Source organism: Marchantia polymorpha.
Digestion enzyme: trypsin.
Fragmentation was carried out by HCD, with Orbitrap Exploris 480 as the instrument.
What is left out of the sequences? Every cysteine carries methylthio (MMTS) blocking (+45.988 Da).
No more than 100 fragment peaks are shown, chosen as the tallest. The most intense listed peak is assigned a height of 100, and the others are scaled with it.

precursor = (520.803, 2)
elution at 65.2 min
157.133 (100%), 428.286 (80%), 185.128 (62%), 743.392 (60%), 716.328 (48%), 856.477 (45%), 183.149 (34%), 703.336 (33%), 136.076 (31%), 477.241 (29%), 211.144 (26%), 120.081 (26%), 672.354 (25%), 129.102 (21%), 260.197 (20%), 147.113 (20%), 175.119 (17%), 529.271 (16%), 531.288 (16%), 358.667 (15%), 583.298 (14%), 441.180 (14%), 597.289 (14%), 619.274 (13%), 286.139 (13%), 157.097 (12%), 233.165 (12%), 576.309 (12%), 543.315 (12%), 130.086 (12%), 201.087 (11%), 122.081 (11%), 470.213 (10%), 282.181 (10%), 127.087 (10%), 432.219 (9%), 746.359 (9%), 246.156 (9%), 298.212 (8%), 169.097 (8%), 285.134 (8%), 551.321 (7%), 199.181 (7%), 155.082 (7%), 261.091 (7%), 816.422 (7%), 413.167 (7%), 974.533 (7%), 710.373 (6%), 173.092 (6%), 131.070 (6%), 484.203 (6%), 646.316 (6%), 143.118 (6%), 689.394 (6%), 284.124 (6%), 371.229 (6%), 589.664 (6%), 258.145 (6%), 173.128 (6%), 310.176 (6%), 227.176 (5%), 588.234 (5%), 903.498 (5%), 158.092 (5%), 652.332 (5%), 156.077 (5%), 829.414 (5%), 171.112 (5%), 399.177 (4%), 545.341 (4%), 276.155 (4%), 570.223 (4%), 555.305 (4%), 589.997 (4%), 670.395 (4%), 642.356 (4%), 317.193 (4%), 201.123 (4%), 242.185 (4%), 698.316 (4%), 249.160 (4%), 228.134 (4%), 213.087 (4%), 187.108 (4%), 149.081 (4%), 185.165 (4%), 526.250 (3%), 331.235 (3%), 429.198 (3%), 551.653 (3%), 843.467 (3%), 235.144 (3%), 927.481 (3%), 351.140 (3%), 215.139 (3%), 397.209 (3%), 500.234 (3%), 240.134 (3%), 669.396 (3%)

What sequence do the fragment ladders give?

Neutral mass 1039.591 Da (precursor m/z 520.803, 2+).

With water plus a proton (19.018) as the starting point, the y ladder from the C-terminus reads:
y1 147.113: +128.095 = K
y2 260.197: +113.084 = L/I
y3 331.235: +71.038 = A
y4 428.286: +97.051 = P
y5 543.315: +115.029 = D
y6 672.354: +129.039 = E
y7 743.392: +71.038 = A
y8 856.477: +113.085 = L/I
Beyond the last y ion, up to the whole peptide (MH+): 184.12 = a gap that may be A + L/I (this step gives no order)

For the b series, read from the N-terminus and start from a proton (1.007):
b2 185.128: +184.121 = a gap that may be A + L/I (this step gives no order)
b3 298.212: +113.084 = L/I
b? 710.373: +412.161 = an unread stretch
Subtract the last b ion from the whole peptide (MH+, less water): 312.22 = possibly R + R

These steps get as far as {184.121}LAEDPALK, leaving the gaps open. L stands for leucine or isoleucine, which have the same mass.

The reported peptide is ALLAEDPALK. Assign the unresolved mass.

Gap 184.121 -> AL (184.121)
Whole peptide: calculated 1039.591 Da, measured 1039.591.

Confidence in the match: 99%
Explained peaks: 129.10 is y1-H2O | 130.09 is y1-NH3 | 147.11 is y1 | 157.13 is a2 | 185.13 is b2 | 242.19 is y2-H2O | 260.20 is y2 | 282.18 is internal PAL | 284.12 is internal DPA | 298.21 is b3 | 331.24 is y3 | 397.21 is internal DPAL | 413.17 is internal AEDP | 428.29 is y4 | 429.20 is internal LAED | 543.32 is y5 | 672.35 is y6 | 710.37 is b7 | 743.39 is y7 | 856.48 is y8